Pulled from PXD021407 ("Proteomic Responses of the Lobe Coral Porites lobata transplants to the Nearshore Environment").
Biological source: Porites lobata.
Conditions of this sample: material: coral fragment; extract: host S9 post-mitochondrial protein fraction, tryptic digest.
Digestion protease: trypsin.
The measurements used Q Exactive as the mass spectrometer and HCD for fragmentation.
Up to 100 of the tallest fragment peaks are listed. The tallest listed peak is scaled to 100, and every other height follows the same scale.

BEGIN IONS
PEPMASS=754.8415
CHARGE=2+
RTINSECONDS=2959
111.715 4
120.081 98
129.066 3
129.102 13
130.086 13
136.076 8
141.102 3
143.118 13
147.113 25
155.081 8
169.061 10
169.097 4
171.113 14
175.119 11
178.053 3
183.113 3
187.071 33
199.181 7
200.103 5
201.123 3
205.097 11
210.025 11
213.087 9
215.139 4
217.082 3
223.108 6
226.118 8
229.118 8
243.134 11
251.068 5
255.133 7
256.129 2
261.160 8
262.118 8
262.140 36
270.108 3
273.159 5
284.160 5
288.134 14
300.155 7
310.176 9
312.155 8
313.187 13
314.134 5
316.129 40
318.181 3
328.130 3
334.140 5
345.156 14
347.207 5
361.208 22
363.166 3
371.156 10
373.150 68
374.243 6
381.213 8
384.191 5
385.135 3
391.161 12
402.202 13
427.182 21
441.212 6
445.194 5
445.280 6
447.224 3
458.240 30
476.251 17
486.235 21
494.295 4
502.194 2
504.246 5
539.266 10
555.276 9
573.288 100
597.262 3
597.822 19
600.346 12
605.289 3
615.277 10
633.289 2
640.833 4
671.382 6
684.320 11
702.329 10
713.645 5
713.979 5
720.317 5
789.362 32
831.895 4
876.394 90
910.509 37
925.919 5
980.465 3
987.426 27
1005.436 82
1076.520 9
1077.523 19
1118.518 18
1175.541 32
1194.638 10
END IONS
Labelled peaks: y1 (147.113), y2 (262.140), y3 (361.208), y5 (573.288), y6 (702.329), y7 (789.362), y8 (876.394), y9 (1005.436), y10 (1118.518), y11 (1175.541), b2 (187.071), b3 (334.140), b4 (391.161), b5 (504.246), b6 (633.289), b7 (720.317), y1-H2O (129.102), y1-NH3 (130.086), y5-H2O (555.276), y6-H2O (684.320), y9-H2O (987.426), b2-H2O (169.061), b3-H2O (316.129), b4-H2O (373.150), b5-H2O (486.235), b6-H2O (615.277), a4 (363.166), a5 (476.251), a6 (605.289), int(GL-CO) (143.118), int(GL) (171.113), int(GF) (205.097), int(PD) (213.087), int(LE-CO) (215.139), int(ES) (217.082), int(LE) (243.134), int(GFG) (262.118), int(GLE) (300.155), int(PDV) (312.155), int(SEP) (314.134), int(FGL) (318.181), int(PDVD) (427.182), int(FGLE) (447.224), imm F (120.081)
Top candidate: EGFGLESSEPDVDK
Posterior probability: 0.99
Mods: none; Formula: C64H97N15O27; Precursor error: +0.4 ppm; Protein match: Amidase domain-containing protein (PLOB_00015314, A0ABN8R9T0); Residues: 299-312; Protein's organism: Porites lobata; Observed mass: 1507.668 Da; Residues the ladder does not order: E1-G2, P10-D11